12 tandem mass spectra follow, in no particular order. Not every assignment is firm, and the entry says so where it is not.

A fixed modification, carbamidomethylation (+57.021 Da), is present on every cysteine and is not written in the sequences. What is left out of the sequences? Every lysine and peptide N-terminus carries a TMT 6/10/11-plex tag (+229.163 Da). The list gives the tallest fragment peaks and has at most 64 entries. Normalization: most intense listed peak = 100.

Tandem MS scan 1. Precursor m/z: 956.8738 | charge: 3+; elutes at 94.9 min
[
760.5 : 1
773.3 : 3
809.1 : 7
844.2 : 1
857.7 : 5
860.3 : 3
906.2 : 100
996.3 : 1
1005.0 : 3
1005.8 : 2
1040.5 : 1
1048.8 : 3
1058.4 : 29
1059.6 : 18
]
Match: TPVFVSPTPPPPPPPLPSALSTSSLR (toss-up, 60%)
Ions assigned:
mz,ion
773.3,b5
809.1,y16^2+
857.7,y17^2+
860.3,b6
906.2,y18^2+
1005.0,y20^2+
1048.8,y21^2+
1058.4,b8
1059.6,b8 M+1

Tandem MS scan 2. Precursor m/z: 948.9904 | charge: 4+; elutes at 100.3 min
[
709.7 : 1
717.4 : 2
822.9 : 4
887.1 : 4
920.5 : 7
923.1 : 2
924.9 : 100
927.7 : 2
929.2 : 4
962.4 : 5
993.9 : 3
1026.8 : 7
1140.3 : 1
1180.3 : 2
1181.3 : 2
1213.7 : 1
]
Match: EAELT[Phospho]PENIAAAREESEPEVKEDVIEK (long shot, 35%) / EAELTPENIAAAREES[Phospho]EPEVKEDVIEK (long shot, 25%)
The fragments leave the site open.
Ions assigned (best match):
mz,ion
887.1,y11^2+
924.9,precursor-98^4+
962.4,b16-98^2+

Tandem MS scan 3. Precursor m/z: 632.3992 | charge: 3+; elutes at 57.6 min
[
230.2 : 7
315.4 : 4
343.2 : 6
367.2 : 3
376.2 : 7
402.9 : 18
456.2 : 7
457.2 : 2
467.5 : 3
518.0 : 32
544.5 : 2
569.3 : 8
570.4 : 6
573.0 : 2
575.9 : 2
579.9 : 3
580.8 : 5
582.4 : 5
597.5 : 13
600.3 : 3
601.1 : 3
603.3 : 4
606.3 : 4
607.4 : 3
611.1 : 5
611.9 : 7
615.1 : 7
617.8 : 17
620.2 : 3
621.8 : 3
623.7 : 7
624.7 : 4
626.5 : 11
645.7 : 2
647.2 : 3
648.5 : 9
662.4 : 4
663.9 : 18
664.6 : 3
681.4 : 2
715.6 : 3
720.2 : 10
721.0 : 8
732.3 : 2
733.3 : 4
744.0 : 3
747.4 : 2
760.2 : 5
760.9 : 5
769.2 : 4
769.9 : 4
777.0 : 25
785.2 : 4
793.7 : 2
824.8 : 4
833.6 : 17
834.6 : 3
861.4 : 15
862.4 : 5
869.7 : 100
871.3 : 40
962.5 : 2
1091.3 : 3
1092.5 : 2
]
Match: LLIYETEAKK (near certain, 99%)
Theoretical neutral mass: 1894.1748 Da
Ions assigned:
mz,ion
343.2,b1
376.2,y1
402.9,y3^2+
456.2,b2
457.2,b2 M+1
518.0,y5^2+
569.3,b3
626.5,precursor-18^3+
663.9,y7^2+
720.2,y8^2+
732.3,b4
733.3,y2
777.0,y9^2+
861.4,b5
862.4,b5 M+1
962.5,b6

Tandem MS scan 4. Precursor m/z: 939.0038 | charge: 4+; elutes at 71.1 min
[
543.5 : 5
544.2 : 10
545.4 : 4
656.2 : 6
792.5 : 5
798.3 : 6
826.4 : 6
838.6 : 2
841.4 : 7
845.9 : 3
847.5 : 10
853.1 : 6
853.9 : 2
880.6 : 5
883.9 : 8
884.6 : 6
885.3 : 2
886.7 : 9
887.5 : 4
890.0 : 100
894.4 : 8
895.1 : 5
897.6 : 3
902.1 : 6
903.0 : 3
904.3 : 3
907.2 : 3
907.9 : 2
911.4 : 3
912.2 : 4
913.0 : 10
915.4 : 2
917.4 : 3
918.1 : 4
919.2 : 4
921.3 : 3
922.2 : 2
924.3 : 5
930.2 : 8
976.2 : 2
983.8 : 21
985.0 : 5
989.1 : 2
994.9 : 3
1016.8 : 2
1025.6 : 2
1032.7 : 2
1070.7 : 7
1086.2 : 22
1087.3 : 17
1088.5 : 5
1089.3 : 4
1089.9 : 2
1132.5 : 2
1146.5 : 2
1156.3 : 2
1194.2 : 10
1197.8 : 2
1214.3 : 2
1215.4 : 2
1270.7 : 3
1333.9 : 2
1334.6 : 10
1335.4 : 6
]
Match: SIGIQKPVGHVDIYPNGGTFQPGCNIGEAIR (near certain, 99%)
Theoretical neutral mass: 3751.9874 Da
Ions assigned:
mz,ion
544.2,y10^2+
847.5,b20^3+
890.0,b21^3+
894.4,y17^2+
983.8,b14^2+
1086.2,y10
1087.3,y10 M+1
1334.6,y25^2+ or b21^2+

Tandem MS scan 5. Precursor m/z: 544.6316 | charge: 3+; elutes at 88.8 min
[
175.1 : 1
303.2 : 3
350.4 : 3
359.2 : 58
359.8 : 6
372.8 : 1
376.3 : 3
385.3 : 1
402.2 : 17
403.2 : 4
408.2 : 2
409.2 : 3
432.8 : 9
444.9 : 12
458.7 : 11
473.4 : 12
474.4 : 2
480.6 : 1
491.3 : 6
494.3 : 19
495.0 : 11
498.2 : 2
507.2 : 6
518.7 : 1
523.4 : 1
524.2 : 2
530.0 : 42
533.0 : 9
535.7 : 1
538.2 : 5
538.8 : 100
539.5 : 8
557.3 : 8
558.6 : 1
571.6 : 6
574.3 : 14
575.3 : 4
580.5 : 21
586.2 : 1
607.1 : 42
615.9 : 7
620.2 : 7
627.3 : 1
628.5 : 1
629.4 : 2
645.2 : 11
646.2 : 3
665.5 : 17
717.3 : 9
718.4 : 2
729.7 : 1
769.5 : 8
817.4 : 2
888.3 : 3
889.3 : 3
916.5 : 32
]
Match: ETDLEAVATAVQR (near certain, 99%)
Theoretical neutral mass: 1630.8729 Da
Ions assigned:
mz,ion
303.2,y2
359.2,b1
402.2,y3
403.2,y3 M+1
444.9,b6^2+
473.4,y4
474.4,y4 M+1
494.3,b7^2+
530.0,b8^2+
538.8,precursor-18^3+
557.3,b3-18 or y5-17
574.3,y5
580.5,b9^2+
607.1,b10-18^2+
615.9,b10^2+
645.2,y6
646.2,y6 M+1
665.5,b11^2+
888.3,b6
889.3,b6 M+1

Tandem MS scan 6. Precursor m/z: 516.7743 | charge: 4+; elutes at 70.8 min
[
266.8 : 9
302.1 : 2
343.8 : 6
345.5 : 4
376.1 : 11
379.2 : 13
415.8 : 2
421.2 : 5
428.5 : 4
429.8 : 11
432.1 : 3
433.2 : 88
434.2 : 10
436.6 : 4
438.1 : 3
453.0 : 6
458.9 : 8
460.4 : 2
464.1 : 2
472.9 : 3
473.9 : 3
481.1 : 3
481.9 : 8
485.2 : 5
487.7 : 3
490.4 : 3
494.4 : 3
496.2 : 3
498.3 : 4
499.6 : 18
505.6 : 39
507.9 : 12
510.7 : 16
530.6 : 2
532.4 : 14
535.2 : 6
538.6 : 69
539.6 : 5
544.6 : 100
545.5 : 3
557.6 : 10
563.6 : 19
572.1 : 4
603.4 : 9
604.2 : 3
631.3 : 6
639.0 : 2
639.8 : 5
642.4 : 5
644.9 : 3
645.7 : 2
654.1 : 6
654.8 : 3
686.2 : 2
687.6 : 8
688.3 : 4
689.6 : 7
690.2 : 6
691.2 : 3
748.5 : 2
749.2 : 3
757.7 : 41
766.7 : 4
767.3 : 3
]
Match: ENVNATENCISAVGK (near certain, 99%)
Theoretical neutral mass: 2063.0723 Da
Ions assigned:
mz,ion
266.8,y3^2+
376.1,y1
379.2,b5^2+
429.8,b6^2+
433.2,y2
434.2,y2 M+1
532.4,y3
603.4,y4
604.2,y4 M+1
757.7,b12-18^2+

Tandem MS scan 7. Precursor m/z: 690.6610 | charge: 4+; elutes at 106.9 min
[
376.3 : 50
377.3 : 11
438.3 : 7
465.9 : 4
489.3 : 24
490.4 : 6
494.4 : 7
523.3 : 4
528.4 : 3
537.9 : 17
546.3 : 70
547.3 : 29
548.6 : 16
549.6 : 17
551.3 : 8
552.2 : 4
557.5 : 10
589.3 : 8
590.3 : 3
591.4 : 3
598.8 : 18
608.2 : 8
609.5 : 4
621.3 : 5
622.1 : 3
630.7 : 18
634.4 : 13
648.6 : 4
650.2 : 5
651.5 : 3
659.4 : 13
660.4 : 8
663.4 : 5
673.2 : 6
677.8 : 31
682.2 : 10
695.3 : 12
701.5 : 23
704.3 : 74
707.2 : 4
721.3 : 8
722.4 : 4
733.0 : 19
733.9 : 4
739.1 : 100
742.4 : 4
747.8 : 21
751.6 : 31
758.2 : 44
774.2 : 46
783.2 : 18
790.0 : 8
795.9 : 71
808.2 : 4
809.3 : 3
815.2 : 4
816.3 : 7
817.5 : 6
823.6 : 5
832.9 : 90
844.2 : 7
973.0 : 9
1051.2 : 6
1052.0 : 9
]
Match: VIFVQGGGSGQFSAVPLNLIGLK (near certain, 99%)
Theoretical neutral mass: 2758.6151 Da
Ions assigned:
mz,ion
376.3,y1
377.3,y1 M+1
489.3,y2
490.4,y2 M+1
528.4,y3-18
546.3,y3
547.3,y3 M+1
589.3,b3
590.3,b3 M+1
630.7,b11^2+
659.4,y4
677.8,y11^2+
704.3,b12^2+
747.8,b13^2+
783.2,b14^2+
815.2,y13^2+
832.9,b15^2+
973.0,y18^2+
1051.2,b19^2+

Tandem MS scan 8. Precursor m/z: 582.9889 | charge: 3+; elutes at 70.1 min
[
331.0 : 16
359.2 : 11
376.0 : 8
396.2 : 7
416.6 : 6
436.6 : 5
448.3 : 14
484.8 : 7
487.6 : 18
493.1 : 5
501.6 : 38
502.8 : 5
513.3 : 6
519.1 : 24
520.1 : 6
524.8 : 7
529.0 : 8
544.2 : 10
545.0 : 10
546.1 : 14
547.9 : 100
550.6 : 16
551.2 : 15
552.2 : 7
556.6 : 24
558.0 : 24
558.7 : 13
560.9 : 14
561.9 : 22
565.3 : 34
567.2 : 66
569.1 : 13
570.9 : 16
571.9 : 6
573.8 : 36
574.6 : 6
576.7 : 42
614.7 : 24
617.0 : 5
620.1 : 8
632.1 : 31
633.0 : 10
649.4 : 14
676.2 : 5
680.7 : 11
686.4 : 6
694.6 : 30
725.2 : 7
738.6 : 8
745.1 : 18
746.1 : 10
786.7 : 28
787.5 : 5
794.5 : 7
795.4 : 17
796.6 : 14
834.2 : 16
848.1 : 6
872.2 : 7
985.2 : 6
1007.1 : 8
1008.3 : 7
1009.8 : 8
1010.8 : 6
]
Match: REGPYGLIICPSR (near certain, 99%)
Theoretical neutral mass: 1745.9450 Da
Ions assigned:
mz,ion
359.2,y3
416.6,b5^2+
501.6,b7^2+
519.1,y4
520.1,y4 M+1
544.2,a3
558.0,b8^2+
576.7,precursor-18^3+
614.7,b9^2+
632.1,y5
633.0,y5 M+1
694.6,b10^2+
745.1,y6
746.1,y6 M+1
786.7,b12^2+

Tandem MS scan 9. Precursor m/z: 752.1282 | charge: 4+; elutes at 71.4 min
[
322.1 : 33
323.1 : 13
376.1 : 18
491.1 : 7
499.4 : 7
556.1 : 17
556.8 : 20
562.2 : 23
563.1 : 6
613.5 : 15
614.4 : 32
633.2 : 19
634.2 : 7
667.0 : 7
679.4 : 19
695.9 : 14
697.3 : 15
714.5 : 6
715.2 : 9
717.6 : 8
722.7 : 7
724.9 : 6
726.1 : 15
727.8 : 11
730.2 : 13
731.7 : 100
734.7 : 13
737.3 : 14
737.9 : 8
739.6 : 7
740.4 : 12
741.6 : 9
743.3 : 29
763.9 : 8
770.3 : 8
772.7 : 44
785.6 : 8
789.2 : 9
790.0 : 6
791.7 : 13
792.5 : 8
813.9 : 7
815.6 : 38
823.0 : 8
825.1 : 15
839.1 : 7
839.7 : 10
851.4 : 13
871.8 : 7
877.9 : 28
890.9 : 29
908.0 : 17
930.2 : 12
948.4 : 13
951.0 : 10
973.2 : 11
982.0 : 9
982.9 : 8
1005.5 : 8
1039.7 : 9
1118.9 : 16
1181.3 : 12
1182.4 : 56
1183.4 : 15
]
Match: DRVAILVDDMADTCGTICHAADK (near certain, 99%)
Theoretical neutral mass: 3004.4822 Da
Ions assigned:
mz,ion
376.1,y1
491.1,y2
556.1,b8^2+
562.2,y3
563.1,y3 M+1
633.2,y4
634.2,y4 M+1
679.4,b10^2+
715.2,b11^2+
722.7,y11-18^2+
731.7,y11^2+
770.3,y5
772.7,b12^2+
789.2,y12^2+
791.7,b19^3+
813.9,b13-18^2+
815.6,b20^3+
823.0,b13^2+
825.1,y13^2+
930.2,y6
948.4,y15^2+
982.0,b16^2+
1005.5,y16^2+
1118.9,b18^2+

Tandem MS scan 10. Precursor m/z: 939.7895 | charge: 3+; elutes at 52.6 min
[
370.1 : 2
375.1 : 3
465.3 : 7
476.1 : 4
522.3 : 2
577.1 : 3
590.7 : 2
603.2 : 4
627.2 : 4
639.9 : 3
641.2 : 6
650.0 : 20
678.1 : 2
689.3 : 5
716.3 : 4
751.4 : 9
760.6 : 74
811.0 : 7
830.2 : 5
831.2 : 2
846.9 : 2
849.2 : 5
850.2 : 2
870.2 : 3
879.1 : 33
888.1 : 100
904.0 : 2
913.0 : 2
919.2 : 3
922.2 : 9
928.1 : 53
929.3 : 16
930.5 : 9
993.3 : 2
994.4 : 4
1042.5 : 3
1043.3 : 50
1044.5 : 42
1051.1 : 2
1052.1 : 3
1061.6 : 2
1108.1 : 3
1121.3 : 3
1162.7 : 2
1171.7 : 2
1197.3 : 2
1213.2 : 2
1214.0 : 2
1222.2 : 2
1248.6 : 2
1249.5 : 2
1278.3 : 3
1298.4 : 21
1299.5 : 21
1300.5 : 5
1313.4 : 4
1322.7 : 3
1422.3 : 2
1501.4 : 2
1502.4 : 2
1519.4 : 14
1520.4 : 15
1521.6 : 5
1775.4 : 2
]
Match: STGQLNVNPGTPGSGGGGGGSGNTTTAER (near certain, 99%)
Theoretical neutral mass: 2816.3488 Da
Ions assigned:
mz,ion
375.1,y3
476.1,y4
577.1,y5
603.2,b4
639.9,y15^2+
650.0,b11^2+
678.1,y6
716.3,b5
751.4,y18-18^2+ or y18-17^2+
760.6,y18^2+
830.2,b6
849.2,y8
850.2,y8 M+1
879.1,y21-18^2+ or y21-17^2+
888.1,y21^2+
913.0,b19^2+
919.2,y9-17
929.3,b7
930.5,b7 M+1
993.3,y10
994.4,y23^2+
1043.3,b8
1044.5,b8 M+1
1051.1,y24^2+
1108.1,y25^2+
1278.3,y15
1298.4,b11
1299.5,b11 M+1
1422.3,y17
1501.4,y18-18
1502.4,y18-18 M+1
1519.4,y18
1520.4,y18 M+1

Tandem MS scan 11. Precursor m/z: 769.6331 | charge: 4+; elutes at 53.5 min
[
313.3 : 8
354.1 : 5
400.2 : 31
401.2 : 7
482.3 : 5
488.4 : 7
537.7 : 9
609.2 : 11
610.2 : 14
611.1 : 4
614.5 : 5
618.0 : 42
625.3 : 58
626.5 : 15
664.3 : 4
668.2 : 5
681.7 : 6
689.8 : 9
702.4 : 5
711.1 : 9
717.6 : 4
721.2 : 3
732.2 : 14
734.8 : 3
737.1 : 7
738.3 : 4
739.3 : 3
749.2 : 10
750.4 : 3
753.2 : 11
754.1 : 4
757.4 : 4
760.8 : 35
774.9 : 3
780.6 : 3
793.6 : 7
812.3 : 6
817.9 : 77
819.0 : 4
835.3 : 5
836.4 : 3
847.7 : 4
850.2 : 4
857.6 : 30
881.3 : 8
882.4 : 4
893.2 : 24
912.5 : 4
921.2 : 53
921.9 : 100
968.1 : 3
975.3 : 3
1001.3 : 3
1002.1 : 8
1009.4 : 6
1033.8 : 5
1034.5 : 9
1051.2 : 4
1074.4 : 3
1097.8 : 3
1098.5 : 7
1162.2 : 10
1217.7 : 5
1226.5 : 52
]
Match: EFENPEVPREEQQPQQQQPQPQR (near certain, 99%)
Theoretical neutral mass: 3074.5009 Da
Ions assigned:
mz,ion
313.3,y5^2+
400.2,y3
401.2,y3 M+1
537.7,b7^2+
618.0,y10^2+
625.3,y5
664.3,b9^2+
681.7,y11^2+
732.2,b4-17
749.2,b4
750.4,b4 M+1
753.2,y6
754.1,y6 M+1
857.6,b12^2+ or y21^3+
881.3,y7
882.4,y7 M+1
921.9,b13^2+
975.3,b6
1009.4,y8
1034.5,b15^2+
1051.2,y17^2+
1074.4,b7
1162.2,b17^2+
1226.5,b18^2+

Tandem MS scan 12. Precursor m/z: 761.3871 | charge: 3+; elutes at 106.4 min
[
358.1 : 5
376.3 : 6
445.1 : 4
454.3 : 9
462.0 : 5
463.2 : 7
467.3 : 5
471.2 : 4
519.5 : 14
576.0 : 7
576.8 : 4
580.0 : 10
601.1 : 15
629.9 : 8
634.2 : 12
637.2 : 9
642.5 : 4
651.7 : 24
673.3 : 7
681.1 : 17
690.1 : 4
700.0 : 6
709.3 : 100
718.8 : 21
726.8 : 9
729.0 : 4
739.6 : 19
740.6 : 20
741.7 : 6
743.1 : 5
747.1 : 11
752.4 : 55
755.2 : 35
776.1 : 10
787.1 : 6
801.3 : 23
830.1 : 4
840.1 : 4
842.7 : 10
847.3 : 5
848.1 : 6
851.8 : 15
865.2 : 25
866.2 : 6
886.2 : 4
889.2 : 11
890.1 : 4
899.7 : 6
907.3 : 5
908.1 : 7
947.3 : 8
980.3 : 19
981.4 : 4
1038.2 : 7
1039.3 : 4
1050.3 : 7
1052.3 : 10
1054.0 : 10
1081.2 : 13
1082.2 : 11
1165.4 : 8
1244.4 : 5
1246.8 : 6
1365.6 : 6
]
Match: RGFPGYMYTDLATIYER (near certain, 99%)
Theoretical neutral mass: 2281.1404 Da
Ions assigned:
mz,ion
358.1,a1
454.3,b6^2+
519.5,b7^2+
580.0,y4
601.1,b8^2+
651.7,b9^2+
681.1,y5
709.3,b10^2+
752.4,y6
755.2,precursor-18^3+
801.3,b12^2+
842.7,b13-18^2+
851.8,b13^2+
865.2,y7
866.2,y7 M+1
889.2,b6-18
890.1,b6-18 M+1
907.3,b6
980.3,y8
981.4,y8 M+1
1038.2,b7
1039.3,b7 M+1
1054.0,b16^2+
1081.2,y9
1082.2,y9 M+1
1244.4,y10

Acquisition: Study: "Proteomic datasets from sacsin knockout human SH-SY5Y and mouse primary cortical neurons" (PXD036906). organism=Mus musculus. Protease used: trypsin. Fragmentation by CID. Fragment tolerance: 0.5 m/z.